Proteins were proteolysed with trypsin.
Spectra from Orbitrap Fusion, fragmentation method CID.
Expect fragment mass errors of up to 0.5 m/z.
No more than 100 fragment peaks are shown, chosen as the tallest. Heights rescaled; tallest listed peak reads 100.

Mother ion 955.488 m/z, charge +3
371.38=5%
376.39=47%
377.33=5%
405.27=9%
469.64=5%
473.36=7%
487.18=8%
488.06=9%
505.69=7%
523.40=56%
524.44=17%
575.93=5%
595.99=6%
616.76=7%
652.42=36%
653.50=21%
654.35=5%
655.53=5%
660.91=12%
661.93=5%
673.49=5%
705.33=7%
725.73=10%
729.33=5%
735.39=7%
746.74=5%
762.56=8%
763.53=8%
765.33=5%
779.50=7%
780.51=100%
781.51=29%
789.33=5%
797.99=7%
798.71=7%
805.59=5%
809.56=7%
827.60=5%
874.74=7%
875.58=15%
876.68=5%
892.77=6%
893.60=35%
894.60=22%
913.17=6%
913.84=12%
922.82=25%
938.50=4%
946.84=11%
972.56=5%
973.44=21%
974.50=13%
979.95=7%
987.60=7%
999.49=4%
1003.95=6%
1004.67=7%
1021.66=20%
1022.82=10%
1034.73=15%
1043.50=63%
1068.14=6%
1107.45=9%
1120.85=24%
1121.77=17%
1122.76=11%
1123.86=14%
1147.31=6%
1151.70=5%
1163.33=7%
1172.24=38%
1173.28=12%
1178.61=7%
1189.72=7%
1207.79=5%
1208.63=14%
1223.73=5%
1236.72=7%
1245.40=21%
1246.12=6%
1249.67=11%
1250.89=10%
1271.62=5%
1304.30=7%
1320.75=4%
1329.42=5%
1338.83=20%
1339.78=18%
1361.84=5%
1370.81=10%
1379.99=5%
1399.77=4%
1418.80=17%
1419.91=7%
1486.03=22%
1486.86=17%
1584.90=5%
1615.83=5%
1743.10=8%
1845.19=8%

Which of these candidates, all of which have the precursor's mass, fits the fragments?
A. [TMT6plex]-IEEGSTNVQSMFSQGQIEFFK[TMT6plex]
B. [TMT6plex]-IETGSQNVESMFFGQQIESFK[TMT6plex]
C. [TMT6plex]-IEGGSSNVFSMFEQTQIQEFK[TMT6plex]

Option: C; peptide: [TMT6plex]-IEGGSSNVFSMFEQTQIQEFK[TMT6plex].

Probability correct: 0.99
Assigned peaks: y(1) = 376.39, y(1) isotope = 377.33, y(2) = 523.40, y(2) isotope = 524.44, y(3) = 652.42, b(11)-H2O^2+ = 660.91, b(5) = 673.49, y(4)-H2O = 762.56, y(4)-NH3 = 763.53, y(4) = 780.51, y(4) isotope = 781.51, y(5)-H2O = 875.58, y(5)-H2O isotope = 876.68, y(5) = 893.60, y(5) isotope = 894.60, b(15)^2+ = 922.82, y(13)^2+ = 946.84, b(8) = 973.44, b(8) isotope = 974.50, y(6)-NH3 = 1004.67, y(6) = 1021.66, y(6) isotope = 1022.82, b(17)^2+ = 1043.50, b(18)^2+ = 1107.45, b(10)-H2O = 1189.72, b(10) = 1207.79, b(20)^2+ = 1245.40, b(11)-H2O = 1320.75, b(11) = 1338.83, b(11) isotope = 1339.78, y(9)-H2O = 1361.84